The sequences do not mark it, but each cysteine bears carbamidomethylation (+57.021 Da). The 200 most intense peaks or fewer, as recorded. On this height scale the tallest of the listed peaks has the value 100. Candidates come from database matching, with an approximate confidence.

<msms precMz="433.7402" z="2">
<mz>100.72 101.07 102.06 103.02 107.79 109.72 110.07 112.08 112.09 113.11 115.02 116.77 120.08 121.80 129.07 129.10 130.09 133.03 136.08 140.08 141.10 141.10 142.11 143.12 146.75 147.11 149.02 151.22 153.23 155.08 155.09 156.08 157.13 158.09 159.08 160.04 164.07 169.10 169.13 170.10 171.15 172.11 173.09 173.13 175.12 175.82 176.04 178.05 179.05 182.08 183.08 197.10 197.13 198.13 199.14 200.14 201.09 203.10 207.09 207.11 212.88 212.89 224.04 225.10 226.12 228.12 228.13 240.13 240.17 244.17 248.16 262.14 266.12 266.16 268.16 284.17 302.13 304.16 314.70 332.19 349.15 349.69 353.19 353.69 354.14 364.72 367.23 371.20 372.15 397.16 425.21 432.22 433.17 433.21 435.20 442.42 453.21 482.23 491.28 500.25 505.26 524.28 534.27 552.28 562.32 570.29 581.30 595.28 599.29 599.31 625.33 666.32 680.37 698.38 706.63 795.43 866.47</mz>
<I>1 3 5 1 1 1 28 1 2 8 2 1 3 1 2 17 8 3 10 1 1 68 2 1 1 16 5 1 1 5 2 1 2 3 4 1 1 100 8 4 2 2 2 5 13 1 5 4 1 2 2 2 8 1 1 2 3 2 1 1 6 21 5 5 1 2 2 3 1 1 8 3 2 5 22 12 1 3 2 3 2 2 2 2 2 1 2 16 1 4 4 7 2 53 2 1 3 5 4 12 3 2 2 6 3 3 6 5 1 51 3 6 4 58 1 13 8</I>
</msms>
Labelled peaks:
147.11 y1 +K
284.17 y2 +H
371.20 y3 +S
500.25 y4 +E
599.31 y5 +V
698.38 y6 +V
349.69 y6^2
169.10 b2 +(+26)-AA
268.16 b3 +V
367.23 b4 +V
129.10 y1-18
130.09 y1-17
266.16 y2-18
353.19 y3-18
482.23 y4-18
581.30 y5-18
680.37 y6-18
141.10 a2
240.17 a3
866.47 p
171.15 int VV-28
197.10 int SH-28
199.14 int VV
207.09 int SH-18
225.10 int SH
354.14 int ESH
453.21 int VESH
102.06 E immonium
110.07 H immonium
142.11 a2 iso1
170.10 b2 iso1
Shortlist:
1) (+26)-AAVVESHK (prob. 65%)

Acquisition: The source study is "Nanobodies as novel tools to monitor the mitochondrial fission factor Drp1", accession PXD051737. Sample source (organism): Homo sapiens. Recorded for this sample: strain: U2OS; material: cell lysate pull-down (bound fraction); extract: nanotrap immunoprecipitation. enzyme=trypsin. Instrument for these spectra: Q Exactive HF. Peaks come from MaxQuant's processed lists, in which most multiply charged fragments are given as 1+.